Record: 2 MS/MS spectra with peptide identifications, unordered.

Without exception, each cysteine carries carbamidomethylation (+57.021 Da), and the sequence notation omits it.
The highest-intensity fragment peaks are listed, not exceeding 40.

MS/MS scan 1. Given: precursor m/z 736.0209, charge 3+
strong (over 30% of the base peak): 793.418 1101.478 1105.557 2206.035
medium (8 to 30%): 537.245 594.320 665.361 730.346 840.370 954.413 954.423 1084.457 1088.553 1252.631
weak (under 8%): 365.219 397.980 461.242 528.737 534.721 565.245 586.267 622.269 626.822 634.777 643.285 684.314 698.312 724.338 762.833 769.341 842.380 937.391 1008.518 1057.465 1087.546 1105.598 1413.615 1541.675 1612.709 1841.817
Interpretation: GNHQGAGFANFPSQQAASAFAK, 99%
Modifications: none | Cleavages seen: 13 of 21 | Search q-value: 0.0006
What each peak is:
| m/z | ion |
|---|---|
| 365.219 | y3 |
| 594.320 | y6 |
| 665.361 | y7 |
| 793.418 | y8 |
| 461.242 | y9++ |
| 1008.518 | y10 |
| 1105.557 | y11 |
| 1252.631 | y12 |
| 626.822 | y12++ |
| 565.245 | b6 |
| 622.269 | b7 |
| 769.341 | b8 |
| 840.370 | b9 |
| 954.413 | b10 |
| 1101.478 | b11 |
| 643.285 | b13++ |
| 1413.615 | b14 |
| 1541.675 | b15 |
| 1612.709 | b16 |
| 842.380 | b17++ |
| 1841.817 | b19 |
| 1087.546 | y11-H2O |
| 1088.553 | y11-NH3 |
| 937.391 | b10-NH3 |
| 1084.457 | b11-NH3 |
| 634.777 | b13-NH3++ |
| 698.312 | b14-H2O++ |
| 762.833 | b15-NH3++ |
| 730.346 | prec-NH3+++ |
| 2206.035 | prec |

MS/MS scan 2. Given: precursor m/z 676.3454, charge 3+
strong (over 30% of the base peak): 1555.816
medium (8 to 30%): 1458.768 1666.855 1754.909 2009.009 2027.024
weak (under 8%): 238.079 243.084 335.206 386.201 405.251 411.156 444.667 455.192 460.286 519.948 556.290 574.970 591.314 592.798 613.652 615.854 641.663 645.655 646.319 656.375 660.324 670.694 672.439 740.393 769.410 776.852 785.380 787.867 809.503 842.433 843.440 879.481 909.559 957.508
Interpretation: NGTAQPNDSSFVHLVTALR, 90%
Modifications: none | Cleavages seen: 7 of 18 | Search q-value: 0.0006
What each peak is:
| m/z | ion |
|---|---|
| 460.286 | y4 |
| 672.439 | y6 |
| 809.503 | y7 |
| 405.251 | y7++ |
| 1458.768 | y13 |
| 1555.816 | y14 |
| 842.433 | y15++ |
| 1754.909 | y16 |
| 769.410 | y14-H2O++ |
| 1666.855 | y15-NH3 |
| 455.192 | b5-NH3 |
| 2027.024 | prec |

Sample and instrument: The proteins had been digested by trypsin. Instrument: timsTOF Pro; fragmentation: CID.